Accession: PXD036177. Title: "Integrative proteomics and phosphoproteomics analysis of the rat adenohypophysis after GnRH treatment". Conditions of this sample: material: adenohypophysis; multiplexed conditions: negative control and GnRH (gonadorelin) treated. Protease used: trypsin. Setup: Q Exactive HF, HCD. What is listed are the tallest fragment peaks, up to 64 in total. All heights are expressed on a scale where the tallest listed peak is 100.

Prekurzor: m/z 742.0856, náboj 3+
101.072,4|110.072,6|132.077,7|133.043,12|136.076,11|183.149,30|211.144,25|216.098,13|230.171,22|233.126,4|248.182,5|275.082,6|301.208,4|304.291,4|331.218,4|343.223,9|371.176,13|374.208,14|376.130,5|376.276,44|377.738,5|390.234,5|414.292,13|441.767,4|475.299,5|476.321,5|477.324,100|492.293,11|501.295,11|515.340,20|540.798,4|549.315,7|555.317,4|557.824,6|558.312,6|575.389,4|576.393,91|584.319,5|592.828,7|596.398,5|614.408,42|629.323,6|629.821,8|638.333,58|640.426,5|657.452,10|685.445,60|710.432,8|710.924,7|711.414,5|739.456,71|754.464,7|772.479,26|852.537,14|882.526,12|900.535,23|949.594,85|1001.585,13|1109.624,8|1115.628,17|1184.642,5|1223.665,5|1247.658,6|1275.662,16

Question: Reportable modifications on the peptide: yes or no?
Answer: Yes, a TMT 6/10/11-plex tag on the N-terminus, carbamidomethylation on C10 and a TMT 6/10/11-plex tag on K16.

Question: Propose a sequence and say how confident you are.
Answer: [TMT6plex]-AITVASQTNC[Carbamidomethyl]PLYVTK[TMT6plex] (secure, 99%)

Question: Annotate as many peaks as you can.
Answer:
mz,ion
477.324,y2
576.393,y3
949.594,y6
739.456,y4
685.445,b5
376.276,y1
614.408,b4
183.149,int(PL-28)
772.479,b6
211.144,int(PL)
900.535,b7
230.171,tag ion
515.340,b3
1115.628,b9
1275.662,b10
374.208,int(PLY)
852.537,y5
216.098,int(SQ)
371.176,int(C[Carbamidomethyl]PL)
414.292,b2
1001.585,b8
882.526,b7-18
133.043,imm(C(cam))
136.076,imm(Y)
657.452,a5
1109.624,y7
754.464,b6-18
275.082,int(NC[Carbamidomethyl])
1247.658,a10
475.299,y6^2+
596.398,b4-18
376.130,int(TNC[Carbamidomethyl])
1223.665,y8
101.072,imm(Q)
555.317,y7^2+
301.208,b1

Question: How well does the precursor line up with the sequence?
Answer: With a calculated m/z of 742.0852, the error comes to +0.5 ppm.